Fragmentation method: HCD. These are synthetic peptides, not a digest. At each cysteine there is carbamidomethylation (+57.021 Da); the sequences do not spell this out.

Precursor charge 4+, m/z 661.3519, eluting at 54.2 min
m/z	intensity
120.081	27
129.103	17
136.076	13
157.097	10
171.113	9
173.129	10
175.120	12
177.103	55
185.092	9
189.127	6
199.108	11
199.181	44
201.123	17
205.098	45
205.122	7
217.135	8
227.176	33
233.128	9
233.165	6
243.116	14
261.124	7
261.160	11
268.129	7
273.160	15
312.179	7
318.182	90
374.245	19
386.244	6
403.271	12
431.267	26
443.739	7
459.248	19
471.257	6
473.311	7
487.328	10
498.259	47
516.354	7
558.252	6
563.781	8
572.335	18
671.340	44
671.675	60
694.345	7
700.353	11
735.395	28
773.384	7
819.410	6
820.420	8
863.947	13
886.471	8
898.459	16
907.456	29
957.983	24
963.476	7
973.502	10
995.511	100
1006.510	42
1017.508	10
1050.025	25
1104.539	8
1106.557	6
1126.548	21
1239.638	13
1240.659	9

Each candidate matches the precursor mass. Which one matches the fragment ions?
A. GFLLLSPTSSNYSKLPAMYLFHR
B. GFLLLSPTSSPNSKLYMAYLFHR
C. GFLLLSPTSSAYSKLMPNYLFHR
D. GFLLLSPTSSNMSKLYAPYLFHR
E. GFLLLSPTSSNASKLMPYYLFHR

Answer: E

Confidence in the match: 0.99
Matched peaks: 120.081 F immonium | 136.076 Y immonium | 157.097 internal SP-28 | 171.113 internal PT-28 | 173.129 internal LS-28 | 175.120 y1 | 177.103 a2 | 185.092 internal SP | 199.108 internal PT | 199.181 internal LL-28 | 201.123 internal LS | 205.098 b2 | 227.176 internal LL | 233.128 internal PY-28 | 233.165 internal FL-28 | 261.124 internal PY | 261.160 internal FL | 312.179 y2 | 318.182 b3 | 374.245 internal FLL | 403.271 a4 | 431.267 b4 | 459.248 y3 | 487.328 internal FLLL | 498.259 y7^2+ | 558.252 internal PTSSNA | 563.781 y8^2+ | 572.335 y4 | 671.340 y17^3+ | 671.675 y17^3+ M+1 | 700.353 y18^3+ | 735.395 y5 | 820.420 y13^2+ | 863.947 y14^2+ | 898.459 y6 | 907.456 y15^2+ | 957.983 y16^2+ | 995.511 y7 | 1006.510 y17^2+ | 1050.025 y18^2+ | 1126.548 y8 | 1239.638 y9